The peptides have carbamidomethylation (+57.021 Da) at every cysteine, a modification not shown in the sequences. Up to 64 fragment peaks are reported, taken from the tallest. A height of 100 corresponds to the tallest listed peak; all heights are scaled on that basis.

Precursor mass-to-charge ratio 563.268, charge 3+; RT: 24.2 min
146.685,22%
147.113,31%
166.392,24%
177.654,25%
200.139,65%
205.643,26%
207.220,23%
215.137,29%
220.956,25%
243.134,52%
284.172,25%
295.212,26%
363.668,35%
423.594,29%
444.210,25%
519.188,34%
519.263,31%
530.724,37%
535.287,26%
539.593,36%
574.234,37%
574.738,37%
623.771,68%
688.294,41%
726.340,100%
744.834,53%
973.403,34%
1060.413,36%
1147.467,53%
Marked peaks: {"147.113": "y1+ +K", "284.172": "y2+ +H", "444.210": "y3+ +C", "726.340": "y6+ +GPQ", "363.668": "y6++", "973.403": "y8+ +SC", "1060.413": "y9+ +S", "530.724": "y9++", "1147.467": "y10+ +S", "574.234": "y10++", "623.771": "y11++ +V", "688.294": "y12++ +E", "744.834": "y13++ +L", "539.593": "y14+++ +K", "200.139": "b2+ +AK", "295.212": "b3-H2O+", "243.134": "internal LE", "574.738": "y10++ iso1"}
First choice: AKLEVSSSCGPQCHK
Confidence: 99%
Modifications: only the fixed ones
Intensity explained: 73%
Bonds covered: 11 of 14
Source protein: Serine protease 23 (Prss23, Q9D6X6)
Protein's organism: Mus musculus

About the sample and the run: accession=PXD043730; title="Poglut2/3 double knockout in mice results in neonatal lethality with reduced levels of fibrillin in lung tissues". Organism(s): Mus musculus. enzyme=trypsin. Fragmentation: HCD; instrument: Q Exactive.